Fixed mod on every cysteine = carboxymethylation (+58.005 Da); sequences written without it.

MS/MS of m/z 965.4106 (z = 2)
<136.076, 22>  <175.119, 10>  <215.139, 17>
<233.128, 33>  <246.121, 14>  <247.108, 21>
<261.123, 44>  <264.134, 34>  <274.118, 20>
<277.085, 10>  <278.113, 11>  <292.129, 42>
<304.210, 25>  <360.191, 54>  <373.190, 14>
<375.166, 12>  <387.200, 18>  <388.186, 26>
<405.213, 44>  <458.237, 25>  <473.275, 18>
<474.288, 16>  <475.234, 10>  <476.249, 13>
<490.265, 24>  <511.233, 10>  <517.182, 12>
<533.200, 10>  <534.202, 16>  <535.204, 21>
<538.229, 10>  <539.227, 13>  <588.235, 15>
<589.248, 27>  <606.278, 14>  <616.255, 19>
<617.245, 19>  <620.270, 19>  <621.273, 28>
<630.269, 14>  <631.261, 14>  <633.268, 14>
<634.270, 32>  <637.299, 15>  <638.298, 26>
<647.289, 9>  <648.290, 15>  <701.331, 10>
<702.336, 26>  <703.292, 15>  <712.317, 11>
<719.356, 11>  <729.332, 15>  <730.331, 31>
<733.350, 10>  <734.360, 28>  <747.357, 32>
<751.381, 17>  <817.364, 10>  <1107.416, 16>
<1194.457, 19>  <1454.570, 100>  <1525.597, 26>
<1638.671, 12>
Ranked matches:
1. QYLAPYSGCSMGEYFR (probable)
Modified residues: only the fixed ones
Calculated mass: 1928.8073 Da
Precursor error: -0.3 ppm
Intensity explained: 32%
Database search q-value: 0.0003
Precursor neutral mass: 1928.807 Da
Peptide ends: one end was not made by the enzyme
Order not shown by the fragments: Q1-Y2, P5-Y6, G8-F15
Assigned peaks: 1454.570: y_12; 405.213: b_3; 292.129: b_2; 264.134: a_2; 1525.597: y_13; 388.186: b_3-NH3; 458.237: b_4-H2O; 136.076: Imm-Y; 274.118: b_2-H2O; 1194.457: y_10; 387.200: b_3-H2O; 1107.416: y_9; 476.249: b_4; 1638.671: y_14; 175.119: y_1

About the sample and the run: Species in the dataset: Callithrix jacchus and Mus musculus. The sample: health: normal; time: adult; extract: postsynaptic density fraction. Enzyme used for proteolysis: trypsin. Fragmentation was carried out by HCD, with Q Exactive HF-X as the instrument.